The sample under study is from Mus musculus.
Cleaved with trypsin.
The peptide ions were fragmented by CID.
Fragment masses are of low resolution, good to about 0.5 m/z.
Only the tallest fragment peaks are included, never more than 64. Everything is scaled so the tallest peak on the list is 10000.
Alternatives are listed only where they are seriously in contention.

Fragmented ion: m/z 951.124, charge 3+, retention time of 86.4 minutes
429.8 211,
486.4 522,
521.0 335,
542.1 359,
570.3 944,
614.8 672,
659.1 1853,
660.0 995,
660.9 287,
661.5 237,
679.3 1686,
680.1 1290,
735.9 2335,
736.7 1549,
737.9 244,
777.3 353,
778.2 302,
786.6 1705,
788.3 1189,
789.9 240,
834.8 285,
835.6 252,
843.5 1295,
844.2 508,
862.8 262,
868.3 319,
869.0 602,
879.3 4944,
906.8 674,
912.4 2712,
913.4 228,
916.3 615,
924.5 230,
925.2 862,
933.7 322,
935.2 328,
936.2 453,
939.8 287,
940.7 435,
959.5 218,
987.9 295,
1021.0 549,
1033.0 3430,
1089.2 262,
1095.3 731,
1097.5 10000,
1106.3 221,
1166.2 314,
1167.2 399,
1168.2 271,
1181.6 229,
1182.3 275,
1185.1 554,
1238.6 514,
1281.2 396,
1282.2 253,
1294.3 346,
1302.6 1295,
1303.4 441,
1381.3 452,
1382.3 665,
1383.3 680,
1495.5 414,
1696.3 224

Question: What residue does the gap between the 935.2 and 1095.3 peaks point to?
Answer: The gap equals 160.1 and corresponds to cysteine (C) with carbamidomethylation, which has a residue mass of 160.0.

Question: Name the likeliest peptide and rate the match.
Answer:
* (tmt)-AYHEQLSVAEITNAC(cam)FEPANQMV 99%

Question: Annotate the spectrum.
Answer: b_5++ (429.8); b_8-H2O++ (570.3); b_9++ (614.8); y_6+ (659.1); y_6+ iso1 (660.0); b_10++ (679.3); b_11++ (735.9); b_12++ (786.6); y_7+ (788.3); b_13++ (843.5); b_14++ (879.3); y_8+ (935.2); y_9+ (1095.3); b_17++ (1097.5); b_21++ (1302.6); y_12+ (1381.3)

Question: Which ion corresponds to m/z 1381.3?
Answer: The signal at m/z 1381.3 is annotated y_12+: the last 12 residues (TNACFEPANQMV), charge 1+.